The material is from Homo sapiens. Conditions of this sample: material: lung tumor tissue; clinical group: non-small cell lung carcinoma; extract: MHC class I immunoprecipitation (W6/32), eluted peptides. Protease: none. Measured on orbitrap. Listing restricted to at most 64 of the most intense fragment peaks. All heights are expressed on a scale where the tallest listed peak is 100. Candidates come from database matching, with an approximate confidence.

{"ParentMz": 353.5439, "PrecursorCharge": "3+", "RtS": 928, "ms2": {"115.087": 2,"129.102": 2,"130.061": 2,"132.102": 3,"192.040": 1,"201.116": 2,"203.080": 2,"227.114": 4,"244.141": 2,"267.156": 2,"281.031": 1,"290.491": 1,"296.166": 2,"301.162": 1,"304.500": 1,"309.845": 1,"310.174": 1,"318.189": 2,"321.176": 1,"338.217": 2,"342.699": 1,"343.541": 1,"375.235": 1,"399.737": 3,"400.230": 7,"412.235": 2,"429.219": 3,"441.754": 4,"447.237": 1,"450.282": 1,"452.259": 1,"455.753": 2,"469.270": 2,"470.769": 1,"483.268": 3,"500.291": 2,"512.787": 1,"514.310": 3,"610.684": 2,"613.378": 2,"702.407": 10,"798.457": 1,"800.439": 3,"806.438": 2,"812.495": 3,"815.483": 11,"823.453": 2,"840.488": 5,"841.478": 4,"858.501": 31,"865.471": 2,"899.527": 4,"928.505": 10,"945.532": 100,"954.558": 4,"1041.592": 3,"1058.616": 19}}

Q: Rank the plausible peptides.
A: SRGQVRRSL
Confidence: 99%
Alternative assignments: none found

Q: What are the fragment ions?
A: 132.102 y1+; 227.114 b2-NH3+; 244.141 b2+; 301.162 b3+; 342.699 b6++; 375.235 y3+; 412.235 b7-NH3++; 429.219 b4+; 455.753 b8-NH3++; 514.310 y4-NH3+; 613.378 y5-NH3+; 798.457 y7-NH3+; 812.495 a7+; 815.483 y7+; 840.488 b7+; 954.558 y8-NH3+; 1058.616 p+

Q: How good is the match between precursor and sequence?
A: The mass error is -0.6 ppm, as the calculated m/z is 353.5441.

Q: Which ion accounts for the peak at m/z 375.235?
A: The peak at m/z 375.235 comes from y3+, that is, the last 3 residues (RSL), charge 1+.